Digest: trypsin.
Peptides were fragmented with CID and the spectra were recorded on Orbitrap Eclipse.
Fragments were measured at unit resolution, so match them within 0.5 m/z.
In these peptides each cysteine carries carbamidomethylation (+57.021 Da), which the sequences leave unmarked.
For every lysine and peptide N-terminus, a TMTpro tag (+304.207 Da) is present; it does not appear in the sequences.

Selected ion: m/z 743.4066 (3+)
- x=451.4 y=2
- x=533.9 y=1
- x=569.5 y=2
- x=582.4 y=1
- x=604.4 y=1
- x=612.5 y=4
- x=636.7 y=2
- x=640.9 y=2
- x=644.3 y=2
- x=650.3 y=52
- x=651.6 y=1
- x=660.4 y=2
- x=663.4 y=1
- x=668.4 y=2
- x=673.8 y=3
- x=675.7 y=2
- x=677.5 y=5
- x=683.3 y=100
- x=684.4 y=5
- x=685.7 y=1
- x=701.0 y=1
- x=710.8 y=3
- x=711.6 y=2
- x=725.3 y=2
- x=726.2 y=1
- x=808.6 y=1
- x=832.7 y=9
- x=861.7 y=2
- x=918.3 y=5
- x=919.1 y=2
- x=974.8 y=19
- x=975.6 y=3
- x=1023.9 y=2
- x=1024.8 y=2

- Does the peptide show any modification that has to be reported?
  No reportable modification.

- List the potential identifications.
  LVEGILHAPDAGWGNLVY
Estimated probability: 0.99

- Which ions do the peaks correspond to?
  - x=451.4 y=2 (?)
- x=533.9 y=1 (?)
- x=569.5 y=2 (?)
- x=582.4 y=1 (?)
- x=604.4 y=1 (?)
- x=612.5 y=4 (?)
- x=636.7 y=2 (?)
- x=640.9 y=2 (?)
- x=644.3 y=2 (?)
- x=650.3 y=52 (y12++)
- x=651.6 y=1 (?)
- x=660.4 y=2 (?)
- x=663.4 y=1 (?)
- x=668.4 y=2 (?)
- x=673.8 y=3 (?)
- x=675.7 y=2 (?)
- x=677.5 y=5 (?)
- x=683.3 y=100 (?)
- x=684.4 y=5 (?)
- x=685.7 y=1 (?)
- x=701.0 y=1 (?)
- x=710.8 y=3 (?)
- x=711.6 y=2 (?)
- x=725.3 y=2 (?)
- x=726.2 y=1 (?)
- x=808.6 y=1 (?)
- x=832.7 y=9 (b13++)
- x=861.7 y=2 (?)
- x=918.3 y=5 (b15++)
- x=919.1 y=2 (?)
- x=974.8 y=19 (b16++)
- x=975.6 y=3 (?)
- x=1023.9 y=2 (?)
- x=1024.8 y=2 (?)

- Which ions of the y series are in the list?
  y12.

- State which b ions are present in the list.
  b13, b15 and b16.